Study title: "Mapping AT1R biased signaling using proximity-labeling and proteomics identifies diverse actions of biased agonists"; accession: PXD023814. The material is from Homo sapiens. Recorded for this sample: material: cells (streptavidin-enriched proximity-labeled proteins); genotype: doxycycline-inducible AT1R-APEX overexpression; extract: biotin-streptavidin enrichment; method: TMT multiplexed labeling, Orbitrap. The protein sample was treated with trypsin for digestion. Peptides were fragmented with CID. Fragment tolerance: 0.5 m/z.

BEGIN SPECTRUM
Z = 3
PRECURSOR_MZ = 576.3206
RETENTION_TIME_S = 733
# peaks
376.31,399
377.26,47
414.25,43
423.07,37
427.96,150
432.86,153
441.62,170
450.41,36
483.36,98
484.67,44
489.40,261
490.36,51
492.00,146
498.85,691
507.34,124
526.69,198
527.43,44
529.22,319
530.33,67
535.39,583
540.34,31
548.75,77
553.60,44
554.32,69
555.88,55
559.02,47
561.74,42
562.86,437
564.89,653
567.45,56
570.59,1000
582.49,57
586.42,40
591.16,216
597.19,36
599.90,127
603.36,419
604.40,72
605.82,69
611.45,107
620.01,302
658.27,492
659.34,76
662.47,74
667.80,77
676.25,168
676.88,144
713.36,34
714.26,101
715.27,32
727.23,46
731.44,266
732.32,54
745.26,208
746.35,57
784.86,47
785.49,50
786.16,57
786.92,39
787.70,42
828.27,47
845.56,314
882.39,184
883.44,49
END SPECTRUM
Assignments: 376.31 is y1 +K[TMT6plex], 489.40 is y2 +L, 603.36 is y3 +N, 731.44 is y4 +Q, 845.56 is y5 +N, 492.00 is y6^2 +H, 535.39 is y7^2 +S, 599.90 is y8^2 +E, 414.25 is b2 +[TMT6plex]-AL, 529.22 is b3 +D, 658.27 is b4 +E, 745.26 is b5 +S, 882.39 is b6 +H, 441.62 is b6^2, 498.85 is b7^2 +N, 562.86 is b8^2 +Q, 620.01 is b9^2 +N, 676.25 is b10^2 +L, 432.86 is b6-18^2 or y9-18^3, 714.26 is y10^2 or y4-17, 570.59 is parent-18^3, 377.26 is y1 M+1, 490.36 is y2 M+1, 530.33 is b3 M+1, 604.40 is y3 M+1, 659.34 is b4 M+1, 732.32 is y4 M+1, 746.35 is b5 M+1, 883.44 is b6 M+1
Candidate peptides:
- [TMT6plex]-ALDESHNQNLK[TMT6plex] (99%)
PTMs: a TMT 6/10/11-plex tag on the N-terminus and a TMT 6/10/11-plex tag on K11
Elemental formula: C68[13C]8H125N19[15N]2O24
Bond coverage: 9 of 10
Protein's organism: Homo sapiens